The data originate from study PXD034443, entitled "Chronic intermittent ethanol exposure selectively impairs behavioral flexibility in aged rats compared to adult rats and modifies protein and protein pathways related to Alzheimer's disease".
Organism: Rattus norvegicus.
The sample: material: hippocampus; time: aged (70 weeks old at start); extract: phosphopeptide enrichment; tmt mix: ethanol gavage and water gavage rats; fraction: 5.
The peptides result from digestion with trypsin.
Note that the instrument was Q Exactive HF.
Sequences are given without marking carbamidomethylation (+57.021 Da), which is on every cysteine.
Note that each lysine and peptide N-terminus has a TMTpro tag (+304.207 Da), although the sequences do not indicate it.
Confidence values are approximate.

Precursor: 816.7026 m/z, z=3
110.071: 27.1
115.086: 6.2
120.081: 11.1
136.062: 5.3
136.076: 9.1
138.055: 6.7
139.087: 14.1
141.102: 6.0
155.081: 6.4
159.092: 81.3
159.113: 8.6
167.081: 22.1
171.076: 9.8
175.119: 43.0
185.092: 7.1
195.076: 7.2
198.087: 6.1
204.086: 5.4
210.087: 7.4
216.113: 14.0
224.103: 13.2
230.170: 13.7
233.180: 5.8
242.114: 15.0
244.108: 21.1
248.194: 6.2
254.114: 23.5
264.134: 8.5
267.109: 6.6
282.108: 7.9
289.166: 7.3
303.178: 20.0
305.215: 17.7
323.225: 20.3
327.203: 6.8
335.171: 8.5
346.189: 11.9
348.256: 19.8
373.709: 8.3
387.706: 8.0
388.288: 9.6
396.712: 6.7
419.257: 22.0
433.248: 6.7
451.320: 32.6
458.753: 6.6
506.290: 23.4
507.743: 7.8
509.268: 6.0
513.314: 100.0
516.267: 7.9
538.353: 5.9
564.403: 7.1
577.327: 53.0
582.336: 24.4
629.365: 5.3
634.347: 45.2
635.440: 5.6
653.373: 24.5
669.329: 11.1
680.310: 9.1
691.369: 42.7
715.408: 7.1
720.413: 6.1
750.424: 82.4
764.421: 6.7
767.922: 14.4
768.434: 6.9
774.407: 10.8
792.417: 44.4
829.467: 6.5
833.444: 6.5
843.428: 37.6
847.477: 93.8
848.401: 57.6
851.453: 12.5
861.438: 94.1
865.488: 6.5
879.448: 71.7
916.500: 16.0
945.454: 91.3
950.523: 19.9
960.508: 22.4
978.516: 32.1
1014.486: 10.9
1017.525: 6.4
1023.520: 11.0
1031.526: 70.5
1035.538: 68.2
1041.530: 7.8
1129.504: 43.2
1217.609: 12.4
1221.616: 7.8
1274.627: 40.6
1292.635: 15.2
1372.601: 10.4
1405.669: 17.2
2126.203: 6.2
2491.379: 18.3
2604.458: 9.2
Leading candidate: NSAGGTSVGWDS[Phospho]PPAS[Phospho]PLQR 99%
Modifications: phosphorylation on S12 and phosphorylation on S16
Calculated mass: 2447.0844 Da
Explained intensity: 64%
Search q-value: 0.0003
Species: Rattus norvegicus
Order taken from the database: D11-S12, P14-A15, P17-L18
Marked peaks: 159.092: imm. W; 175.119: y1; 216.113: int(GW-CO); 244.108: int(GW); 303.178: y2; 305.215: cleaved tag; 419.257: b1; 506.290: b2; 507.743: y9-H3PO4²⁺; 513.314: y4; 577.327: b3; 582.336: y5-H3PO4; 634.347: b4; 653.373: y6-H3PO4; 680.310: y5; 691.369: b5; 750.424: y7-H3PO4; 764.421: a6; 774.407: b6-H2O; 792.417: b6; 847.477: y8-H3PO4; 848.401: y7; 851.453: a7; 861.438: b7-H2O; 879.448: b7; 945.454: y8; 950.523: a8; 960.508: b8-H2O; 978.516: b8; 1014.486: y9-H3PO4; 1017.525: b9-H2O; 1035.538: b9; 1129.504: y10-H3PO4; 1221.616: b10; 1372.601: y12-H3PO4; 1405.669: b12-H3PO4